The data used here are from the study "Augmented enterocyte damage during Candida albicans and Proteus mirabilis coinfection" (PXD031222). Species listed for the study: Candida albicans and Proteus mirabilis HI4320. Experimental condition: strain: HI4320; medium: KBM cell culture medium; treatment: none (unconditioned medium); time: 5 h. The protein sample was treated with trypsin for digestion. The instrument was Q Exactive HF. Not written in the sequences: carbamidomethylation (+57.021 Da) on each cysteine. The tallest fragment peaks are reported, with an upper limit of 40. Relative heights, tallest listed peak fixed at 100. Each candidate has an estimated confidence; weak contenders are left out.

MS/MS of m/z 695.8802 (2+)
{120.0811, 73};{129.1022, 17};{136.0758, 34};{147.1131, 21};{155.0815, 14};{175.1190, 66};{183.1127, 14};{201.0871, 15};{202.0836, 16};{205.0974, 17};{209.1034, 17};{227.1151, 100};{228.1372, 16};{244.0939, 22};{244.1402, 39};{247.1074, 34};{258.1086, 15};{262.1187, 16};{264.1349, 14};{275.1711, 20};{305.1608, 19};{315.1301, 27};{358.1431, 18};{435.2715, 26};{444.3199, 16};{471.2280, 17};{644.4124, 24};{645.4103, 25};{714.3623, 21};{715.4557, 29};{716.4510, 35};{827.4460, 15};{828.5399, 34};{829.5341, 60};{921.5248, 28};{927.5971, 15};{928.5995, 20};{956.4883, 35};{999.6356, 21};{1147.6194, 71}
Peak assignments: 120.0811 is immonium F, 175.1190 is y1, 227.1151 is b2-NH3, 244.1402 is b2, 305.1608 is y2-NH3, 358.1431 is int. PEM, 435.2715 is y3, 471.2280 is int. PEML, 714.3623 is b6, 827.4460 is b7, 921.5248 is y7, 956.4883 is b8, 1147.6194 is y9
Ranked matches:
- SRPEMLIELFR (confidence 0.99)
Modifications: none
Molecular formula: C62H103N17O17S
Calculated monoisotopic mass: 1389.7439 Da
Explained intensity: 46%
Bonds covered: 6 of 10
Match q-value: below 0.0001
Protein match: Transcription termination/antitermination protein NusA (nusA, B4F2B8)
Taxon: Proteus mirabilis